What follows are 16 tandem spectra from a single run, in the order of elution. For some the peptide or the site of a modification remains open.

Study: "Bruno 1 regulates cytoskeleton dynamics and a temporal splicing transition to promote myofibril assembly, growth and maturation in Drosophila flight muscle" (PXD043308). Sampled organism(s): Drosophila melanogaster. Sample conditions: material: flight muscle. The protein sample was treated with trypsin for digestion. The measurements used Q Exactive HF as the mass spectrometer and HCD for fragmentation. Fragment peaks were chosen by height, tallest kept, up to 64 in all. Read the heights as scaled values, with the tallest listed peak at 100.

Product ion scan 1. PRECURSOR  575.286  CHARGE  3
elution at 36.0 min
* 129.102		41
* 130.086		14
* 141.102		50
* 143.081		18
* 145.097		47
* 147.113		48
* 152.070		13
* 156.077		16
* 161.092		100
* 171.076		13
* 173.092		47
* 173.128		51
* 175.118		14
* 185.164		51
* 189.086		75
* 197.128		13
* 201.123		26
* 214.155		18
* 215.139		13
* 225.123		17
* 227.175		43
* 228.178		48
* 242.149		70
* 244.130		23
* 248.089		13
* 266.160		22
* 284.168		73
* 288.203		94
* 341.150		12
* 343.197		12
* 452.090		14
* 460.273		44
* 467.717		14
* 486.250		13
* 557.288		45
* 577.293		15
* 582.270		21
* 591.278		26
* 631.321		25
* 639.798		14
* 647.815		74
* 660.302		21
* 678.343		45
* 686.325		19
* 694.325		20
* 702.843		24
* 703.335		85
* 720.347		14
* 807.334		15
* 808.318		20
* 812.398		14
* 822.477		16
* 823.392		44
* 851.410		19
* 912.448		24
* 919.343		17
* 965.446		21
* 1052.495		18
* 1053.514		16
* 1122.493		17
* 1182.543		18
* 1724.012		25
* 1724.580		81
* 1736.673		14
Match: TSIQLETQHEAAMHK
Match confidence: 0.99
Fragment ions:
| m/z | ion |
|---|---|
| 129.102 | y1-H2O |
| 130.086 | y1-NH3 |
| 147.113 | y1 |
| 161.092 | a2 |
| 171.076 | b2-H2O |
| 189.086 | b2 |
| 266.160 | y2-H2O |
| 284.168 | y2 |
| 467.717 | y8-NH3^2 |
| 486.250 | y4 |
| 557.288 | y5 |
| 582.270 | y10-H2O^2 |
| 591.278 | y10^2 |
| 647.815 | y11^2 |
| 686.325 | y6 |
| 702.843 | y12-H2O^2 |
| 703.335 | y12-NH3^2 |
| 823.392 | y7 |
| 1052.495 | y9 |

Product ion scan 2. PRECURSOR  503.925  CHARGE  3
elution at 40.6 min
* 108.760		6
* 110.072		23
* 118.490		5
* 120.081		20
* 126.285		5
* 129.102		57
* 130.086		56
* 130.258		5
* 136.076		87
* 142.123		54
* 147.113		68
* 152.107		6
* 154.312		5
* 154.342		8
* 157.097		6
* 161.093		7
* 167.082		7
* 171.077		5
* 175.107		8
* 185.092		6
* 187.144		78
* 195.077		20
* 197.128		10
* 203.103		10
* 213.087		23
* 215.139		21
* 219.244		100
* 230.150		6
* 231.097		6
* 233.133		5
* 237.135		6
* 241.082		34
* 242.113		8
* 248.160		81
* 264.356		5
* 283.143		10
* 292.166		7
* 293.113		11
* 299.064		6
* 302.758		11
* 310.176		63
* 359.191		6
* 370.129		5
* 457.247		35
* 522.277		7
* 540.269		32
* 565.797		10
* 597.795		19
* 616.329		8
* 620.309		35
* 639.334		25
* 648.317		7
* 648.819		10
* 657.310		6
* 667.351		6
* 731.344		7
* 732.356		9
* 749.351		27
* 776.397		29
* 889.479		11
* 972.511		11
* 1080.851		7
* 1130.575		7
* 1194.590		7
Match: ITTSAM[Oxidation]LHVYETK
Match confidence: 0.99
Fragment ions:
| m/z | ion |
|---|---|
| 110.072 | imm H |
| 129.102 | y1-H2O |
| 130.086 | y1-NH3 |
| 136.076 | imm Y |
| 147.113 | y1 |
| 175.107 | int(TT-CO) |
| 185.092 | int(TT-H2O) |
| 187.144 | a2 |
| 197.128 | b2-H2O |
| 203.103 | int(TT) |
| 213.087 | int(ET-H2O) |
| 215.139 | b2 |
| 230.150 | y2-H2O |
| 231.097 | int(ET) |
| 237.135 | int(HV) |
| 248.160 | y2 |
| 293.113 | int(YE) |
| 359.191 | y3-H2O |
| 540.269 | y4 |
| 565.797 | y10-CH4SO^2 |
| 597.795 | y10^2 |
| 639.334 | y5 |
| 648.317 | y11^2 |
| 648.819 | y11^2 13C |
| 776.397 | y6 |
| 889.479 | y7 |
| 972.511 | y8-CH4SO |
| 1194.590 | y10 |

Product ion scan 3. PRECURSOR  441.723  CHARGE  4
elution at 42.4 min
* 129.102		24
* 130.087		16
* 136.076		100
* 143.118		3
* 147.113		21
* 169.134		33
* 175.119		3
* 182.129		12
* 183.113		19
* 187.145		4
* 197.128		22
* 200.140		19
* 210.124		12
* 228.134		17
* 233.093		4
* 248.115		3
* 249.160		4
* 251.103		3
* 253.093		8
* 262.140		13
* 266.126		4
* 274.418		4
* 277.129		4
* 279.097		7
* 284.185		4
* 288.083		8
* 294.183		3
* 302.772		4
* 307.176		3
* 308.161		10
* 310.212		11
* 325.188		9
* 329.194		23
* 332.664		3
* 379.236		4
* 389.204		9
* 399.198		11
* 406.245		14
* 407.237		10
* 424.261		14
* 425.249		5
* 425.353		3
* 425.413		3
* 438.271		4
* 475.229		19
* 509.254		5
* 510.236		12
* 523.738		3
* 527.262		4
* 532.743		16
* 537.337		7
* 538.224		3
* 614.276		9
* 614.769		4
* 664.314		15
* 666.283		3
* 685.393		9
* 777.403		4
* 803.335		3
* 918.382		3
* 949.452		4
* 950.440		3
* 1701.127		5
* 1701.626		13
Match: QVPVLYDGDLHQHDK
Match confidence: 0.99
Fragment ions:
| m/z | ion |
|---|---|
| 129.102 | y1-H2O |
| 130.087 | y1-NH3 |
| 136.076 | imm Y |
| 147.113 | y1 |
| 169.134 | int(VP-CO) |
| 197.128 | int(VP) |
| 200.140 | a2 |
| 210.124 | b2-H2O |
| 228.134 | b2 |
| 251.103 | int(YD-CO) |
| 253.093 | int(HD) |
| 262.140 | y2 |
| 266.126 | int(HQ) |
| 279.097 | int(YD) |
| 288.083 | int(DGD) |
| 307.176 | b3-H2O |
| 308.161 | b3-NH3 |
| 310.212 | int(PVL) |
| 325.188 | b3 |
| 332.664 | y5^2 |
| 389.204 | y6^2 |
| 399.198 | y3 |
| 406.245 | b4-H2O |
| 424.261 | b4 |
| 475.229 | y8^2 |
| 509.254 | y4-H2O |
| 510.236 | y4-NH3 |
| 523.738 | y9-H2O^2 |
| 527.262 | y4 |
| 532.743 | y9^2 |
| 537.337 | b5 |
| 614.276 | y10^2 |
| 664.314 | y5 |
| 777.403 | y6 |
| 949.452 | y8 |

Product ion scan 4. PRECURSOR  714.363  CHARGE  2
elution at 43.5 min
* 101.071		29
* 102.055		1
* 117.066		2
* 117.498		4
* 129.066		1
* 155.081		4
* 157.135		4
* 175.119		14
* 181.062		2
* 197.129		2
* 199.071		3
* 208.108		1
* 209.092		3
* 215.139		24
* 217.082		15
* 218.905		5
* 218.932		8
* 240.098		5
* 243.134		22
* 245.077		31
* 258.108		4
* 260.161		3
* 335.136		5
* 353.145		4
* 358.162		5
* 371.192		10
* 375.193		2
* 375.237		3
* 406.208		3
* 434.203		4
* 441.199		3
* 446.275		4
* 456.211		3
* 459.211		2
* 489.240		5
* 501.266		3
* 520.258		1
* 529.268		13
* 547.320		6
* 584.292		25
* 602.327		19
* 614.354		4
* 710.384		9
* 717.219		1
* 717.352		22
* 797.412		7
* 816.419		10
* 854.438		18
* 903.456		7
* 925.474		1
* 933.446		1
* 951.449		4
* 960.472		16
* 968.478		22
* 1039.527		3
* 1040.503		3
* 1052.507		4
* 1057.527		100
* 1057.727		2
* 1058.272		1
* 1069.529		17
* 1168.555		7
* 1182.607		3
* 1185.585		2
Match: LEQPGSVDLNAER
Match confidence: 0.99
Fragment ions:
| m/z | ion |
|---|---|
| 101.071 | imm Q |
| 102.055 | imm E |
| 155.081 | int(PG) |
| 175.119 | y1 |
| 215.139 | a2 |
| 240.098 | int(EQ-H2O) |
| 243.134 | b2 |
| 258.108 | int(EQ) |
| 371.192 | b3 |
| 456.211 | int(PGSVD) |
| 489.240 | y4 |
| 520.258 | y10-H2O^2 |
| 529.268 | y10^2 |
| 584.292 | y11-H2O^2 |
| 602.327 | y5 |
| 717.352 | y6 |
| 816.419 | y7 |
| 903.456 | y8 |
| 960.472 | y9 |
| 1040.503 | y10-NH3 |
| 1057.527 | y10 |
| 1168.555 | y11-NH3 |
| 1185.585 | y11 |
Probable co-eluting peptide: DELTNGSYTATVR [z=2] - b2 245.077, b3 358.162, y3 375.237, y4 446.275, b4 459.211, y5 547.320, y6 710.384, y7 797.412, y8 854.438, y9 968.478, y10 1069.529, y11 1182.607

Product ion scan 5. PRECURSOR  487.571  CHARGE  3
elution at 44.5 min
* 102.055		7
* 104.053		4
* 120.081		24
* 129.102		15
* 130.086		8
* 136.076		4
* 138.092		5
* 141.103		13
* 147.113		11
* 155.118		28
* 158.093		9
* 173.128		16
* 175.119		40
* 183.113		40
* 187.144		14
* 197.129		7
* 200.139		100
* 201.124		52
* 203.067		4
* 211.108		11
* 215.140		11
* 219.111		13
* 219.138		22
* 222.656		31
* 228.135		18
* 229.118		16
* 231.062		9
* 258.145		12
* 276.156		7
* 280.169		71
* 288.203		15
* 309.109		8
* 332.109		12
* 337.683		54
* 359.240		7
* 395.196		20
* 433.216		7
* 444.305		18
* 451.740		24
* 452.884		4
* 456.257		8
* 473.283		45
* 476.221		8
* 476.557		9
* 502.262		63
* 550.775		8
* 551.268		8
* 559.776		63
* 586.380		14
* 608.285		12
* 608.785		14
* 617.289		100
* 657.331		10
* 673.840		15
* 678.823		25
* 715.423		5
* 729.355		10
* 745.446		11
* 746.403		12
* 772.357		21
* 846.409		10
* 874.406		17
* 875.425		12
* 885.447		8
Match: NLDDTIDDDRLR
Match confidence: 0.99
Fragment ions:
| m/z | ion |
|---|---|
| 158.093 | y1-NH3 |
| 175.119 | y1 |
| 187.144 | int(TI-CO) |
| 197.129 | int(TI-H2O) |
| 200.139 | a2 |
| 201.124 | int(LD-CO) |
| 203.067 | int(DD-CO) |
| 211.108 | b2-NH3 |
| 215.140 | int(TI) |
| 222.656 | y3^2 |
| 228.135 | b2 |
| 229.118 | int(LD) |
| 231.062 | int(DD) |
| 280.169 | y4^2 |
| 288.203 | y2 |
| 332.109 | int(DDT) |
| 337.683 | y5^2 |
| 395.196 | y6^2 |
| 444.305 | y3 |
| 451.740 | y7^2 |
| 502.262 | y8^2 |
| 550.775 | y9-H2O^2 |
| 559.776 | y9^2 |
| 608.285 | y10-H2O^2 |
| 608.785 | y10-H2O^2 13C |
| 617.289 | y10^2 |
| 657.331 | y5-NH3 |
| 772.357 | y6-NH3 |
| 885.447 | y7-NH3 |

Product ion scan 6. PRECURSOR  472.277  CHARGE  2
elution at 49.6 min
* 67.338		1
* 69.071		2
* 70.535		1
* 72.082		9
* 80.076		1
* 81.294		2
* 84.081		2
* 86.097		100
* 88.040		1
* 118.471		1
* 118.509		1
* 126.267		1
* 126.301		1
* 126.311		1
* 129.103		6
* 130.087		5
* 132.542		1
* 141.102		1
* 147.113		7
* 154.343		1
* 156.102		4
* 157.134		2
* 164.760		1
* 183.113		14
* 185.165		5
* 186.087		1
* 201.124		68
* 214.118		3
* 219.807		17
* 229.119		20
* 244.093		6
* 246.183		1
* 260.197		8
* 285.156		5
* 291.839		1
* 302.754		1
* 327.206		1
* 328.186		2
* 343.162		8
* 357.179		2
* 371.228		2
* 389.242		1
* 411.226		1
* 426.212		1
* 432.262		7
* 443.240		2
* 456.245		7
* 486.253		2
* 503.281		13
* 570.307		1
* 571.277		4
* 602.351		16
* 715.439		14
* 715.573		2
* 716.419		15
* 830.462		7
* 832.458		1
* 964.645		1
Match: LDIVNEIK
Match confidence: 0.99
Fragment ions:
| m/z | ion |
|---|---|
| 72.082 | imm V |
| 84.081 | imm K-NH3 |
| 86.097 | imm L/I |
| 88.040 | imm D |
| 129.103 | y1-H2O |
| 130.087 | y1-NH3 |
| 147.113 | y1 |
| 201.124 | a2 |
| 214.118 | int(VN) |
| 229.119 | b2 |
| 244.093 | int(NE) |
| 260.197 | y2 |
| 327.206 | int(IVN) |
| 328.186 | int(DIV) |
| 343.162 | int(VNE) |
| 357.179 | int(NEI) |
| 371.228 | y3-H2O |
| 389.242 | y3 |
| 456.245 | int(IVNE) |
| 486.253 | y4-NH3 |
| 503.281 | y4 |
| 602.351 | y5 |
| 715.439 | y6 |
| 830.462 | y7 |

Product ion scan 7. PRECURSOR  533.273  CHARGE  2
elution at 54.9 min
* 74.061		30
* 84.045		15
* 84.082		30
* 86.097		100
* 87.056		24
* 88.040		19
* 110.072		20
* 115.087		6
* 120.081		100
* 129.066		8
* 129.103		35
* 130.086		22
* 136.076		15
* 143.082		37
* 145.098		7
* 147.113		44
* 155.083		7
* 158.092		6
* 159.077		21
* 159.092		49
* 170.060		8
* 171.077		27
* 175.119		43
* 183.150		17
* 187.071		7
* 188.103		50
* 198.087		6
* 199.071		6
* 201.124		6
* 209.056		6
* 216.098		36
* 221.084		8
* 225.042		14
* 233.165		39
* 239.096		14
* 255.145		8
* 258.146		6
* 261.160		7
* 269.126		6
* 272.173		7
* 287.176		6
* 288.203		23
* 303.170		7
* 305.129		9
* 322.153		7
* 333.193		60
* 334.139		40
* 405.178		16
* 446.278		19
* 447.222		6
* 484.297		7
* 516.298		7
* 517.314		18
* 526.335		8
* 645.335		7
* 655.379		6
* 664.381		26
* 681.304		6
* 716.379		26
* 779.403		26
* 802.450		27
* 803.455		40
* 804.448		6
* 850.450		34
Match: NTADFALWK
Match confidence: 0.99
Fragment ions:
| m/z | ion |
|---|---|
| 74.061 | imm T |
| 84.082 | imm K-NH3 |
| 86.097 | imm L/I |
| 87.056 | a1 |
| 88.040 | imm D |
| 120.081 | imm F |
| 129.103 | y1-H2O |
| 130.086 | y1-NH3 |
| 147.113 | y1 |
| 159.077 | int(AD-CO) |
| 159.092 | imm W |
| 187.071 | int(AD) |
| 188.103 | a2 |
| 198.087 | b2-H2O |
| 199.071 | b2-NH3 |
| 216.098 | b2 |
| 269.126 | b3-H2O |
| 333.193 | y2 |
| 334.139 | int(ADF) |
| 405.178 | int(ADFA) |
| 446.278 | y3 |
| 447.222 | int(DFAL) |
| 517.314 | y4 |
| 664.381 | y5 |
| 779.403 | y6 |
| 850.450 | y7 |

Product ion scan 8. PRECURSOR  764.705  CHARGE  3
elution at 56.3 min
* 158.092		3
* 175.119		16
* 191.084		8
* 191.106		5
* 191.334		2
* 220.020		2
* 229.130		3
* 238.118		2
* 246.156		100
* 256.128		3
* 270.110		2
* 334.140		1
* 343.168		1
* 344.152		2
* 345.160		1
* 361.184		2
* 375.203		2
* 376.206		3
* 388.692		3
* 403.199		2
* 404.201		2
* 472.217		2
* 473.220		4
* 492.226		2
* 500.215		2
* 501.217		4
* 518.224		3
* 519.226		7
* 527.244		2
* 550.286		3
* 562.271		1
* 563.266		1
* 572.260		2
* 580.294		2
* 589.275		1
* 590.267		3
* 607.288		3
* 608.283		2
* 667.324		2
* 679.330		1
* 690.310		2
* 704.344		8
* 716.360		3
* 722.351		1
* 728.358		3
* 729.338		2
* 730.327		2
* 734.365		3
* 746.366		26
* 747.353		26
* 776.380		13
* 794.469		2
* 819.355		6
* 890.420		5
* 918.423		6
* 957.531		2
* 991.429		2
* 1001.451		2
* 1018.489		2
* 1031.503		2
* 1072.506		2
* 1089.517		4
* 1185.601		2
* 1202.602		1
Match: TAPGDSGLYEVIAQNPEGSTASK
Match confidence: 0.90
Fragment ions:
| m/z | ion |
|---|---|
| 388.692 | y8^2 |
| 550.286 | y6 |
| 679.330 | y7 |
| 776.380 | y8 |
| 890.420 | y9 |
| 991.429 | b10 |
| 1001.451 | y10-NH3 |
| 1018.489 | y10 |
| 1072.506 | b11-H2O |
| 1089.517 | y11 |
| 1185.601 | b12-H2O |
| 1202.602 | y12 |

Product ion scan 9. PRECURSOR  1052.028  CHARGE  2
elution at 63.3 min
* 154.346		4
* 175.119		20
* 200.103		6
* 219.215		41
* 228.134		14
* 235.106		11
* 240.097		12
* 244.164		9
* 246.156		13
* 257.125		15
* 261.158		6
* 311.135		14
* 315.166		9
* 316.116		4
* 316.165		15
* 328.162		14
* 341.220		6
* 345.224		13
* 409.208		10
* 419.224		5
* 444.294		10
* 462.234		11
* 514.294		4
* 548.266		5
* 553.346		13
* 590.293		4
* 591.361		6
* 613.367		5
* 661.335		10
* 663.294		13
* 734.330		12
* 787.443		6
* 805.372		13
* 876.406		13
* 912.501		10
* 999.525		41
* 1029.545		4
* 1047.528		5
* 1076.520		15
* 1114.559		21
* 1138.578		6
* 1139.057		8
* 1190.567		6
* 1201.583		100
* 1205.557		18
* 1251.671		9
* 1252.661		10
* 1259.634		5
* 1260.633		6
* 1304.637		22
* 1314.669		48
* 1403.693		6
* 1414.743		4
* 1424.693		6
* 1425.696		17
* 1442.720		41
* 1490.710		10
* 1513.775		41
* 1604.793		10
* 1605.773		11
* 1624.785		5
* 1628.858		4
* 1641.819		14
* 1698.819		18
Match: FSVQQAQISDSGTYFVVAR
Match confidence: 0.99
Fragment ions:
| m/z | ion |
|---|---|
| 175.119 | y1 |
| 200.103 | int(QA) |
| 228.134 | int(VQ) |
| 235.106 | b2 |
| 246.156 | y2 |
| 257.125 | int(QQ) |
| 315.166 | int(SVQ) |
| 316.165 | b3-H2O |
| 328.162 | int(QQA) |
| 345.224 | y3 |
| 444.294 | y4 |
| 462.234 | b4 |
| 590.293 | b5 |
| 591.361 | y5 |
| 661.335 | b6 |
| 912.501 | y8 |
| 999.525 | y9 |
| 1114.559 | y10 |
| 1201.583 | y11 |
| 1314.669 | y12 |
| 1425.696 | y13-NH3 |
| 1442.720 | y13 |
| 1513.775 | y14 |
| 1624.785 | y15-NH3 |
| 1641.819 | y15 |

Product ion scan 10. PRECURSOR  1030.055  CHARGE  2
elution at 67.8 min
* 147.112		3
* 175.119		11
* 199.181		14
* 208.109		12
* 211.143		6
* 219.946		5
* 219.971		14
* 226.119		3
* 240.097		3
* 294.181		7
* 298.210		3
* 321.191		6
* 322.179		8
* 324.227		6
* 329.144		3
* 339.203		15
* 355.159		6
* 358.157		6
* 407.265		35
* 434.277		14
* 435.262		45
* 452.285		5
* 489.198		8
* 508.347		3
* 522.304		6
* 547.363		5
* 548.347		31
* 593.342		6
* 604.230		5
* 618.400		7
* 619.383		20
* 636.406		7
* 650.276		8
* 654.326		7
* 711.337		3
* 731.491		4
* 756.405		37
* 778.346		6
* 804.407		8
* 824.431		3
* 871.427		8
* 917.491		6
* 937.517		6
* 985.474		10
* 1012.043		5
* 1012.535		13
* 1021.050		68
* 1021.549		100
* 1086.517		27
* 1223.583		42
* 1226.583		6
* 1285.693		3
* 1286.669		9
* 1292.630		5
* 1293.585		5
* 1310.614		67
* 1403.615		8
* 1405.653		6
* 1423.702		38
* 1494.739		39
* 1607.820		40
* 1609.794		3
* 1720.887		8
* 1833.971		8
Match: QPLILALSHTNDYASFIR
Match confidence: 0.99
Fragment ions:
| m/z | ion |
|---|---|
| 175.119 | y1 |
| 208.109 | b2-H2O |
| 211.143 | int(PL) |
| 226.119 | b2 |
| 321.191 | b3-H2O |
| 322.179 | b3-NH3 |
| 324.227 | int(PLI) |
| 339.203 | b3 |
| 434.277 | b4-H2O |
| 435.262 | b4-NH3 |
| 452.285 | b4 |
| 508.347 | int(PLILA) |
| 522.304 | y4 |
| 547.363 | b5-H2O |
| 548.347 | b5-NH3 |
| 593.342 | y5 |
| 618.400 | b6-H2O |
| 619.383 | b6-NH3 |
| 636.406 | b6 |
| 731.491 | b7-H2O |
| 756.405 | y6 |
| 804.407 | y14^2 |
| 871.427 | y7 |
| 917.491 | y16^2 |
| 985.474 | y8 |
| 1021.050 | p-H2O^2 |
| 1021.549 | p-NH3^2 |
| 1086.517 | y9 |
| 1223.583 | y10 |
| 1285.693 | b12-H2O |
| 1286.669 | b12-NH3 |
| 1293.585 | y11-NH3 |
| 1310.614 | y11 |
| 1423.702 | y12 |
| 1494.739 | y13 |
| 1607.820 | y14 |
| 1720.887 | y15 |
| 1833.971 | y16 |

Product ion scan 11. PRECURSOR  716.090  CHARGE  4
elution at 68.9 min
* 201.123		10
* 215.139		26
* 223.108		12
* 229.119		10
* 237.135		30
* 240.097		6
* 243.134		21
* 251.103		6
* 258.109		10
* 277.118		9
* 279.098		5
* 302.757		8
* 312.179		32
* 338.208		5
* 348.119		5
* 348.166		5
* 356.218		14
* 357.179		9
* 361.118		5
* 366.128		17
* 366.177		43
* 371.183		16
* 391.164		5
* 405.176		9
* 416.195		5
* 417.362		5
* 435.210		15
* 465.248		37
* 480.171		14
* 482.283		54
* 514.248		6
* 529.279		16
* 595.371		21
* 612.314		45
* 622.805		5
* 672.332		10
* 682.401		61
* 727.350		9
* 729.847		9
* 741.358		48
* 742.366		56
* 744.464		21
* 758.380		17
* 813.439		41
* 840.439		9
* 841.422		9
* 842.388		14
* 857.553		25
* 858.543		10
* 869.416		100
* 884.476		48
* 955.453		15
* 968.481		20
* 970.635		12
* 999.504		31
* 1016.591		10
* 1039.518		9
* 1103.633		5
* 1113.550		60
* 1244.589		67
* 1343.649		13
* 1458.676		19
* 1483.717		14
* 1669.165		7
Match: VHEVFEQVANSYDVMNDAMSLGIHR
Match confidence: 0.99
Fragment ions:
| m/z | ion |
|---|---|
| 201.123 | int(SL) |
| 223.108 | int(SY-CO) |
| 229.119 | int(EV) |
| 237.135 | b2 |
| 240.097 | int(EQ-H2O) |
| 251.103 | int(SY) |
| 258.109 | int(EQ) |
| 277.118 | int(FE) |
| 279.098 | int(YD) |
| 312.179 | y2 |
| 348.119 | int(SYD-H2O) |
| 348.166 | b3-H2O |
| 357.179 | int(EQV) |
| 361.118 | int(MND) |
| 366.128 | int(SYD) |
| 366.177 | b3 |
| 371.183 | b6^2 |
| 405.176 | int(FEQ) |
| 435.210 | b7^2 |
| 465.248 | b4 |
| 480.171 | int(NSYD) |
| 482.283 | y4 |
| 595.371 | y5 |
| 612.314 | b5 |
| 622.805 | y11^2 |
| 672.332 | y12^2 |
| 682.401 | y6 |
| 729.847 | y13^2 |
| 741.358 | b6 |
| 813.439 | y7 |
| 841.422 | a7 |
| 869.416 | b7 |
| 884.476 | y8 |
| 968.481 | b8 |
| 999.504 | y9 |
| 1039.518 | b9 |
| 1113.550 | y10 |
| 1244.589 | y11 |
| 1343.649 | y12 |
| 1458.676 | y13 |

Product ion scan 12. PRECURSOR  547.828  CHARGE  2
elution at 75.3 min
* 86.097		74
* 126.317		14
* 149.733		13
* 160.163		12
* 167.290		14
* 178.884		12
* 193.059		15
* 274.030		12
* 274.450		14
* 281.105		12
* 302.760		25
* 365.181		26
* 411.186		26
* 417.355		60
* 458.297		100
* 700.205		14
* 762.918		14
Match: [Gln->pyro-Glu]-QLADLLPTIK
Match confidence: 0.60
Competing matches: another sequence or form (confidence 0.40)
Fragment ions:
| m/z | ion |
|---|---|
| 86.097 | imm L/I |
| 411.186 | b4 |
| 458.297 | y4 |

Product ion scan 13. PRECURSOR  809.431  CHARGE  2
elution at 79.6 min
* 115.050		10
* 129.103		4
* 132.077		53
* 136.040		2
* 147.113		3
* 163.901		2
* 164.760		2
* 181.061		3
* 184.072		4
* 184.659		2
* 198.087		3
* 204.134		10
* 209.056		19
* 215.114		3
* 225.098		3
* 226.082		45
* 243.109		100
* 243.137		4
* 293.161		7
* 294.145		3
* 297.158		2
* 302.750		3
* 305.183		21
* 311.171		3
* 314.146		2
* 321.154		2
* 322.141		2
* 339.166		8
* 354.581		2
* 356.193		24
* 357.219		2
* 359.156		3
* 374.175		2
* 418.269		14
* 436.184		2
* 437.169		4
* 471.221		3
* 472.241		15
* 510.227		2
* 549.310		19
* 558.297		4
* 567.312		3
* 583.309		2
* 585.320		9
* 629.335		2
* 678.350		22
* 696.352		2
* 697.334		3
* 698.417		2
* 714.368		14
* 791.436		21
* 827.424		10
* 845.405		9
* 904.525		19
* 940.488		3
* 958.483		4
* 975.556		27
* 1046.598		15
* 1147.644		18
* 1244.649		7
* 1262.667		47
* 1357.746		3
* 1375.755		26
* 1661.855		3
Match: NQIDTAALIEMLTGK
Match confidence: 0.99
Fragment ions:
| m/z | ion |
|---|---|
| 129.103 | y1-H2O |
| 147.113 | y1 |
| 204.134 | y2 |
| 215.114 | a2 |
| 225.098 | b2-H2O |
| 226.082 | b2-NH3 |
| 243.109 | b2 |
| 243.137 | int(IE) |
| 305.183 | y3 |
| 339.166 | b3-NH3 |
| 356.193 | b3 |
| 359.156 | int(DTAA) |
| 374.175 | int(IEM) |
| 418.269 | y4 |
| 471.221 | b4 |
| 549.310 | y5 |
| 678.350 | y6 |
| 791.436 | y7 |
| 827.424 | b8 |
| 904.525 | y8 |
| 975.556 | y9 |
| 1046.598 | y10 |
| 1147.644 | y11 |
| 1244.649 | y12-H2O |
| 1262.667 | y12 |
| 1357.746 | y13-H2O |
| 1375.755 | y13 |

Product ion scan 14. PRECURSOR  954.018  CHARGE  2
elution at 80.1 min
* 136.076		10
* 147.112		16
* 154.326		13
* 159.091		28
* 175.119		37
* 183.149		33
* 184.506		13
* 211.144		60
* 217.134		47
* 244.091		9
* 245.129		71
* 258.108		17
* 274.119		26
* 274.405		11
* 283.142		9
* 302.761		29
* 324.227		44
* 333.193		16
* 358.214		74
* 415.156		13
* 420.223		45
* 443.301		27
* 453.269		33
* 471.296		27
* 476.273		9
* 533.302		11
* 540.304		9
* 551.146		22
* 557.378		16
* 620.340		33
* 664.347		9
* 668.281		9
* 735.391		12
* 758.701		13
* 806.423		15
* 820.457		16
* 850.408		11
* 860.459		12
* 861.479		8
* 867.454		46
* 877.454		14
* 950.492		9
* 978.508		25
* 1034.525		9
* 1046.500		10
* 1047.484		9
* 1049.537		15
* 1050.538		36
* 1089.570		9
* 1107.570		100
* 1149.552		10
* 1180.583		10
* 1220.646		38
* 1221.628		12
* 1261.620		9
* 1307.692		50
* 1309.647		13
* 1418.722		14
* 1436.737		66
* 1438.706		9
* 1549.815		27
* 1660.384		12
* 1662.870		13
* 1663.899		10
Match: FPLIESIGTESLSLSWK
Match confidence: 0.90
Fragment ions:
| m/z | ion |
|---|---|
| 147.112 | y1 |
| 159.091 | imm W |
| 183.149 | int(PL-CO) |
| 211.144 | int(PL) |
| 217.134 | a2 |
| 245.129 | b2 |
| 274.119 | int(SW) |
| 324.227 | int(PLI) |
| 333.193 | y2 |
| 358.214 | b3 |
| 420.223 | y3 |
| 443.301 | a4 |
| 453.269 | int(PLIE) |
| 471.296 | b4 |
| 533.302 | y4 |
| 540.304 | int(PLIES) |
| 620.340 | y5 |
| 820.457 | y7 |
| 1050.538 | y9 |
| 1089.570 | y10-H2O |
| 1107.570 | y10 |
| 1220.646 | y11 |
| 1307.692 | y12 |
| 1418.722 | y13-H2O |
| 1436.737 | y13 |
| 1549.815 | y14 |

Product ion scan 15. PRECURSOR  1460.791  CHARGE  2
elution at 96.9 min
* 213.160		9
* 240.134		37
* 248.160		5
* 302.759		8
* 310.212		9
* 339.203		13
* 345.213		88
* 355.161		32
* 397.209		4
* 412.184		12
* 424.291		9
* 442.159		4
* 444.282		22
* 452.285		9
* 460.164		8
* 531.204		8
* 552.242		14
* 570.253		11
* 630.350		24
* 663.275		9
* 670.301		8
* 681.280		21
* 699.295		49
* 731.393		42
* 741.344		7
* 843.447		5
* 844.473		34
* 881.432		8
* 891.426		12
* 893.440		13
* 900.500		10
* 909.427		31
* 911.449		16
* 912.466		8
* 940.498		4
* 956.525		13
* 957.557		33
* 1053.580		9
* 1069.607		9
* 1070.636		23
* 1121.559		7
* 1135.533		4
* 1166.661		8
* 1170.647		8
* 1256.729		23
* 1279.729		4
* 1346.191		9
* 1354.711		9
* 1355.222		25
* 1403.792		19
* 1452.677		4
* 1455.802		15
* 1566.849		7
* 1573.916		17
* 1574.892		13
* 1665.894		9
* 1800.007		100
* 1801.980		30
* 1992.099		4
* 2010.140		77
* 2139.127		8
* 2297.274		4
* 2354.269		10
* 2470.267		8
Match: VLPAADGGTEPLPEGLFWLLLTGEVPTK
Match confidence: 0.99
Fragment ions:
| m/z | ion |
|---|---|
| 213.160 | b2 |
| 240.134 | int(PAA) |
| 248.160 | y2 |
| 310.212 | b3 |
| 345.213 | y3 |
| 355.161 | int(PAAD) |
| 397.209 | int(LPEG) |
| 412.184 | int(PAADG) |
| 424.291 | a5 |
| 444.282 | y4 |
| 452.285 | b5 |
| 630.350 | y6 |
| 731.393 | y7 |
| 844.473 | y8 |
| 893.440 | b10-H2O |
| 900.500 | y16^2 |
| 911.449 | b10 |
| 957.557 | y9 |
| 1070.636 | y10 |
| 1256.729 | y11 |
| 1346.191 | y26-NH3^2 |
| 1354.711 | y26^2 |
| 1355.222 | y26^2 13C |
| 1403.792 | y12 |
| 1573.916 | y14 |
| 1800.007 | y16 |
| 1992.099 | y18-H2O |
| 2010.140 | y18 |
| 2297.274 | y21 |
| 2354.269 | y22 |

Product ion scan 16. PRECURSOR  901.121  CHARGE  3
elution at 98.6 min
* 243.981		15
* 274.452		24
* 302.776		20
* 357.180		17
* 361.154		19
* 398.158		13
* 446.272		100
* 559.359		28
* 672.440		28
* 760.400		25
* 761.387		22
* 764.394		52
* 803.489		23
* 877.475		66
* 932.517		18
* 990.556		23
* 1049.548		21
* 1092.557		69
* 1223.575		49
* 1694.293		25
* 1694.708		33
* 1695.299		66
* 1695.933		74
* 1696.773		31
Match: IQDPPNVLLTMQQMC[Carbamidomethyl]EMLISIAR
Match confidence: 0.99
Fragment ions:
| m/z | ion |
|---|---|
| 357.180 | b3 |
| 361.154 | int(TMQ) |
| 446.272 | y4 |
| 559.359 | y5 |
| 672.440 | y6 |
| 764.394 | b7 |
| 803.489 | y7 |
| 877.475 | b8 |
| 932.517 | y8 |
| 990.556 | b9 |
| 1092.557 | y9 |
| 1223.575 | y10 |